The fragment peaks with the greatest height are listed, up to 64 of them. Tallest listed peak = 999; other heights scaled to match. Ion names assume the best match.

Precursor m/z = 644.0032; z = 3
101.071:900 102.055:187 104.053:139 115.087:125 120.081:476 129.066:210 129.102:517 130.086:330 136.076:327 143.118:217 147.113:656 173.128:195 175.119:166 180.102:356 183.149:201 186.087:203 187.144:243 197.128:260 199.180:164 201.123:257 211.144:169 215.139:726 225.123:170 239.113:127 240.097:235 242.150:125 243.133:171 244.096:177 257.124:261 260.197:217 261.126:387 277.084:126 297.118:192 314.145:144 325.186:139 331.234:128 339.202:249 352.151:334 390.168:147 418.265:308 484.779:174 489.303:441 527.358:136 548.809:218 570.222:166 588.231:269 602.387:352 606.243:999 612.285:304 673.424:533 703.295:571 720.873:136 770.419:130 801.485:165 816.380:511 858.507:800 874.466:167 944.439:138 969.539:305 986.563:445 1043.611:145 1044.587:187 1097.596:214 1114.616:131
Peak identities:
606.243 → b5
101.071 → immonium Q
858.507 → y9
147.113 → y1
703.295 → b6
673.424 → y7
129.102 → y1-H2O
816.380 → b7
986.563 → y10
489.303 → y5
261.126 → b2
602.387 → y6
130.086 → y1-NH3
418.265 → y4
969.539 → y10-NH3
588.231 → b5-H2O
257.124 → internal-QQ
197.128 → b2-CH4SO
201.123 → y4-NH3²⁺
339.202 → internal-PLQ
548.809 → y11-H2O²⁺
260.197 → y2
1097.596 → y11-NH3
186.087 → internal-QG
183.149 → internal-PL-CO
102.055 → immonium E
484.779 → y10-H2O²⁺
211.144 → internal-PL
801.485 → y8
390.168 → b3
314.145 → internal-QQG
104.053 → immonium M
944.439 → b8
1114.616 → y11
331.234 → y3
277.084 → internal-M[+15.9949]E
242.150 → internal-LQ
Possible sequences:
1) IM[+15.9949]ETDPLQQGQALASALK | 99%
Elemental formula: C82H140N22O29S
Monoisotopic mass: 1928.9877 Da
Error: +0.0 ppm
Share of listed intensity explained: 67%
Taxon: Homo sapiens
Order not shown by the fragments: I1-M2, T4-D5

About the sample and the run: The sample derives from Homo sapiens. Cleaved with trypsin. Fragment ions were generated by HCD.